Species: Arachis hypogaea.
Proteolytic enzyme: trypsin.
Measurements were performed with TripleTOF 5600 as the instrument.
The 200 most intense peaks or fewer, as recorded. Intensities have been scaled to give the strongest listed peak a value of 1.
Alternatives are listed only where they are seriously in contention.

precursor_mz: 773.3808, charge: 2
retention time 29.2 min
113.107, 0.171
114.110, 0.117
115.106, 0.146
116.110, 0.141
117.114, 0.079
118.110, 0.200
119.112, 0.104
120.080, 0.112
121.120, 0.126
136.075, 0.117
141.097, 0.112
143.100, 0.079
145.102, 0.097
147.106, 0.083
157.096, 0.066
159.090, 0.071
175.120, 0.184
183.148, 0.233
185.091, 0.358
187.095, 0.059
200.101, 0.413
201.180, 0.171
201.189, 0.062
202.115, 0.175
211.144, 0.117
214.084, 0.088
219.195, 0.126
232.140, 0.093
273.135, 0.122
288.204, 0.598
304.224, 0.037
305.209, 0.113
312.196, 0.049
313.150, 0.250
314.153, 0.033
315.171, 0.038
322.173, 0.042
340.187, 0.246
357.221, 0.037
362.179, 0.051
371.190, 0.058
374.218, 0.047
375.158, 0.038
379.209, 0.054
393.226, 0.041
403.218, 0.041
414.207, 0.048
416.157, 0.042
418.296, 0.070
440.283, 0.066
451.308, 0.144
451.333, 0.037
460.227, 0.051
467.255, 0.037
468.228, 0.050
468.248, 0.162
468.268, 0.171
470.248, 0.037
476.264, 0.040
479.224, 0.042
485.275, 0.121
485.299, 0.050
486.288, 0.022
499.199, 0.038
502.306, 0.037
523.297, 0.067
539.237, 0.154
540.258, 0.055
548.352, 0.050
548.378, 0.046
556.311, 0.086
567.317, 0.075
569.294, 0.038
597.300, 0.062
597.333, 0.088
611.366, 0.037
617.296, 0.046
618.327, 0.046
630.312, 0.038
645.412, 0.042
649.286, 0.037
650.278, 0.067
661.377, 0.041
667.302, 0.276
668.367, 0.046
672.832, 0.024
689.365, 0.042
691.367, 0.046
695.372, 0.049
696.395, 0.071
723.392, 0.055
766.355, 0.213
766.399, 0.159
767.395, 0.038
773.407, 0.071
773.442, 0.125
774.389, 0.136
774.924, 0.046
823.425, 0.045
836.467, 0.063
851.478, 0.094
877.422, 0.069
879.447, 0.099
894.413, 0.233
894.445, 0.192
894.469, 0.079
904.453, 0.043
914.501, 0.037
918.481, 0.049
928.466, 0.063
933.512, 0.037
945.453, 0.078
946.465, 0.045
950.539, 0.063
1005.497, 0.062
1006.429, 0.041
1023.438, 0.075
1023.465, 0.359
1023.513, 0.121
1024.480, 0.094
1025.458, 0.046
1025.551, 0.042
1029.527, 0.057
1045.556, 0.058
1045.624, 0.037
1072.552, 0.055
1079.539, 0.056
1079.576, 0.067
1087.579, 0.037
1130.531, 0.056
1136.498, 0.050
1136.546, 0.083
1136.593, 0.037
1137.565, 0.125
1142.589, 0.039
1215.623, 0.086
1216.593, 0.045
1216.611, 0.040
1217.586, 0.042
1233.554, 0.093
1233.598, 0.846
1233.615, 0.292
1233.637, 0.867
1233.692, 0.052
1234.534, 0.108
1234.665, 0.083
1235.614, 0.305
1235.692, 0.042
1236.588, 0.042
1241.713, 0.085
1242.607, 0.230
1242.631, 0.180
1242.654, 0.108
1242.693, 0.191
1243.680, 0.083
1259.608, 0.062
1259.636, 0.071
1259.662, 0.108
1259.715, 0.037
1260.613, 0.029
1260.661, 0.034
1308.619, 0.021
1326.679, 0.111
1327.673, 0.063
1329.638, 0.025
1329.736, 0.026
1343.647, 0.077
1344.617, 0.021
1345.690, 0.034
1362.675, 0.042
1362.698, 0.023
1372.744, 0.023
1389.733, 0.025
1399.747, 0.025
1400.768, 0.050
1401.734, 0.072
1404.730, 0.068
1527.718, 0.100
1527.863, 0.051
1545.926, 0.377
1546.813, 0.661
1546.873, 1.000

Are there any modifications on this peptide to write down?
Yes (acetylation on the N-terminus and carbamidomethylation on C10).

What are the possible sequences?
1) [+42.0106]-AAQPLEQVQC[+57.0215]FGR: very strong, 99%

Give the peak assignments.
113.107 is reporter ion; 114.110 is reporter ion; 115.106 is reporter ion; 116.110 is reporter ion; 117.114 is reporter ion; 118.110 is reporter ion; 119.112 is reporter ion; 121.120 is reporter ion; 157.096 is a2; 175.120 is y1; 185.091 is b2; 232.140 is y2; 313.150 is b3; 314.153 is b3 13C; 322.173 is PLE-H2O internal; 340.187 is PLE internal; 362.179 is y3-NH3; 371.190 is LEQ internal; 379.209 is y3; 539.237 is y4; 617.296 is y10++; 650.278 is y5-NH3; 667.302 is y5; 695.372 is PLEQVQ internal; 766.355 is y6; 879.447 is b8; 894.413 is y7; 1006.429 is y8-NH3; 1023.465 is y8; 1136.546 is y9; 1216.593 is y10-NH3; 1217.586 is y10-NH3 13C; 1233.598 is y10; 1343.647 is y11-H2O; 1344.617 is y11-NH3

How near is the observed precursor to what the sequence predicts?
Calculated m/z: 773.3776; error: +4.2 ppm.

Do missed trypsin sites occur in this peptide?
No missed sites.

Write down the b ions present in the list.
b2, b3 and b8.